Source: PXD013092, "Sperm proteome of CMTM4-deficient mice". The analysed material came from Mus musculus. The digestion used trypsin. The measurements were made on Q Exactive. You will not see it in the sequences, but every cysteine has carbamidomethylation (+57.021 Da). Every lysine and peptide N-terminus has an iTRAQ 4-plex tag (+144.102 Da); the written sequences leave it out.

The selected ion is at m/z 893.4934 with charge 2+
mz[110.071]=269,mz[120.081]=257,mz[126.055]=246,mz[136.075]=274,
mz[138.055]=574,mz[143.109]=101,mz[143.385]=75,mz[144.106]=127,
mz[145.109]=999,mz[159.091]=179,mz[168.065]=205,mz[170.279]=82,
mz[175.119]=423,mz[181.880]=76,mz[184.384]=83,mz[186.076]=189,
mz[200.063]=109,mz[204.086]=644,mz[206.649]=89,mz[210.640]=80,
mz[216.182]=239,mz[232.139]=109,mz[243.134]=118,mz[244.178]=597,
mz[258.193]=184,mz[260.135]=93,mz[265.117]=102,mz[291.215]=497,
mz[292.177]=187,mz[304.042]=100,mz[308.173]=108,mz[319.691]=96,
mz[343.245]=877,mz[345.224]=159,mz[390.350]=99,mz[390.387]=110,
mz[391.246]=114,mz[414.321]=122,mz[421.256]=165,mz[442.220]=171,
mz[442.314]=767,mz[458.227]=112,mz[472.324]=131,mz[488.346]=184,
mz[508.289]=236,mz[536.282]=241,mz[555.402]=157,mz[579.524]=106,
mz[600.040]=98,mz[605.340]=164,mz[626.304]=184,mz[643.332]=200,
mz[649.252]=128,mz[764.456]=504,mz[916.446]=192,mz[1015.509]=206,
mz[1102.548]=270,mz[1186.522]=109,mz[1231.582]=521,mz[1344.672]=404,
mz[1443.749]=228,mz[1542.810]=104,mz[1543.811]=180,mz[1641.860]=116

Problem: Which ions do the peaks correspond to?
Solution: 175.119 [y1+] | 643.332 [y5+] | 916.446 [y7+] | 1015.509 [y8+] | 1102.548 [y9+] | 1231.582 [y10+] | 1344.672 [y11+] | 1443.749 [y12+] | 1542.810 [y13+] | 244.178 [b1+] | 343.245 [b2+] | 442.314 [b3+] | 555.402 [b4+] | 442.220 [y3-NH3+] | 626.304 [y5-NH3+] | 216.182 [a1+] | 414.321 [a3+] | 243.134 [IE internal] | 110.071 [imm. H] | 120.081 [imm. F] | 145.109 [intact tag] | 1543.811 [y13+ isotope]

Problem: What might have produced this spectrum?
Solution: VVVIESVLCPSHFR (confidence 0.99)

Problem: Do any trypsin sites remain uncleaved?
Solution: There are none.

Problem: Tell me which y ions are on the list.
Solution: y1, y5, y7, y8, y9, y10, y11, y12 and y13.

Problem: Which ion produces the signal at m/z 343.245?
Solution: m/z 343.245 = b2+; the first 2 residues (VV), charge 1+.